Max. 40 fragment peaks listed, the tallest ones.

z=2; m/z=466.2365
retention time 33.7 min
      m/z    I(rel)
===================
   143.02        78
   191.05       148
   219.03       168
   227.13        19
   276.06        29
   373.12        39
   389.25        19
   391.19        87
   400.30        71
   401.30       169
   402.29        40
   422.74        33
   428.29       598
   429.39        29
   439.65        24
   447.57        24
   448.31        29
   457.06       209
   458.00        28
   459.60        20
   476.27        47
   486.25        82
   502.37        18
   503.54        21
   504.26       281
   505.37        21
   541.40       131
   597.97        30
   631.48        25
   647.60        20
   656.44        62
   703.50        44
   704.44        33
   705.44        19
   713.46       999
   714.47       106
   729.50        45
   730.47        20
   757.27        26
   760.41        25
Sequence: SMGDIPGVR [0.99]
PTMs: none | Molecular formula: C38H66N12O13S | Monoisotopic mass: 930.4593 Da | Error: -0.9 ppm | Neutral mass: 930.458 Da
Fragment ions: y4 (428.29), y5 (541.40), y6 (656.44), y7 (713.46), y8 2+ (422.74), b2 (219.03), b3 (276.06), b4 (391.19), b5 (504.26), b8 (757.27), b4-H2O (373.12), b5-H2O (486.25), a2 (191.05), a5 (476.27), a8 (729.50), p-H2O 2+ (457.06), y4 13C (429.39), b5 13C (505.37), y7 13C (714.47)

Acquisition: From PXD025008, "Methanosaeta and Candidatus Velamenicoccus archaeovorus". Recorded for this sample: run type: fraction series; organism: Methanosaeta and Candidatus Velamenicoccus archaeovorus (enrichment culture); material: cells; medium: methanogenic medium with limonene as carbon source; fraction: gel slice 10. Protein digestion was performed with trypsin. Mass spectrometer LTQ Orbitrap Velos, fragmentation CID. Fragment masses are of low resolution, good to about 0.5 m/z.